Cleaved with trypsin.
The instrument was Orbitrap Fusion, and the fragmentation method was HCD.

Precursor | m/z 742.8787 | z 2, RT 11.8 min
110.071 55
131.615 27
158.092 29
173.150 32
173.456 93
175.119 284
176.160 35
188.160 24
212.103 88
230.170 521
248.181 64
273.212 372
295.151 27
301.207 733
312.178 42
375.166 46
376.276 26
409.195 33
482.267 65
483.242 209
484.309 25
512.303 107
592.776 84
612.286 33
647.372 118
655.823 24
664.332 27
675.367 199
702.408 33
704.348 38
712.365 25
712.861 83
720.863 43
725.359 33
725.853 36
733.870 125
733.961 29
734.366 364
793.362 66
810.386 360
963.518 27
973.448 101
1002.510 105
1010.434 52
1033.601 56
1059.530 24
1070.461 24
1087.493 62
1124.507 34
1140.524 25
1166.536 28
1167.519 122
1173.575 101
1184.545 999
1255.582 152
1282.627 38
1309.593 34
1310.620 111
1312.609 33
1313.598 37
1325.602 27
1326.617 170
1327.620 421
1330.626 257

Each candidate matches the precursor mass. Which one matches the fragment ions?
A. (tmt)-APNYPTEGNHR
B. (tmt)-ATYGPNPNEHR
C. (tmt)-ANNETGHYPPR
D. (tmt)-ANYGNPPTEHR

A

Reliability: 99%
Matched peaks:
175.119	y1 +R
312.178	y2 +H
483.242	y4 +GN
612.286	y5 +E
810.386	y7 +PT
973.448	y8 +Y
1087.493	y9 +N
1184.545	y10 +P
592.776	y10 2+
301.207	b1 +(tmt)-A
512.303	b3 +PN
675.367	b4 +Y
1002.510	b7 +PTE
1059.530	b8 +G
1173.575	b9 +N
655.823	b10 2+ +H
158.092	y1-NH3
295.151	y2-NH3
409.195	y3-NH3
793.362	y7-NH3
1070.461	y9-NH3
1166.536	y10-H2O
1167.519	y10-NH3
273.212	a1
484.309	a3
647.372	a4
733.870	precursor-H2O 2+
734.366	precursor-NH3 2+
212.103	int PN
375.166	int PNY
110.071	imm H
230.170	whole tag